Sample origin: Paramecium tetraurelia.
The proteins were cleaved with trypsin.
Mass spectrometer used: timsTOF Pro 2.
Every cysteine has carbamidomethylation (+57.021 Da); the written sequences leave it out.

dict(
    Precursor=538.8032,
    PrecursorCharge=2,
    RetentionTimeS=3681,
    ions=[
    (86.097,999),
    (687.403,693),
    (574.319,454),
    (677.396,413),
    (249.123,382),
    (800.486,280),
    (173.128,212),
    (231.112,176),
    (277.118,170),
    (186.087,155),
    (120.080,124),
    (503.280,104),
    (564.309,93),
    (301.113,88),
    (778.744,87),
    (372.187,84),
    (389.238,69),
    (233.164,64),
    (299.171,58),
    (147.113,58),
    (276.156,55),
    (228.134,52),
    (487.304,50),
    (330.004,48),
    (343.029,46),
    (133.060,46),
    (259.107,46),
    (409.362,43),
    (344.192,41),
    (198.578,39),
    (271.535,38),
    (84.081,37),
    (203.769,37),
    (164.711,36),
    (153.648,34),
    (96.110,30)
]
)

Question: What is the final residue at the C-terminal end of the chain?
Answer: Lysine [K].

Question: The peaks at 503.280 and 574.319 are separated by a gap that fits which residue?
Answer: A residue mass of 71.037, that of alanine (A), matches the observed gap of 71.039.

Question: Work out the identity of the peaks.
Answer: imm. L/I at 86.097, y6 at 687.403, b5 at 574.319, a2 at 249.123, y7 at 800.486, b2 at 277.118, int AN at 186.087, imm. F at 120.080, b4 at 503.280, b3-H2O at 372.187, y3 at 389.238, int LAN at 299.171, y1 at 147.113, y2 at 276.156, int NL at 228.134, b2-H2O at 259.107, imm. K-NH3 at 84.081

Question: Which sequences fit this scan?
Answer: EFILANLEK (secure, 99%)

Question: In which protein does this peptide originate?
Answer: Chromosome undetermined scaffold_1, whole genome shotgun sequence (GSPATT00000551001, Q6BGL2), residues 47 to 55.

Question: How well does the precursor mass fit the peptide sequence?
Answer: By calculation the m/z is 538.8030, which means an error of +0.5 ppm.

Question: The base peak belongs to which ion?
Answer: It is imm. L/I at m/z 86.097: the immonium ion of leucine or isoleucine.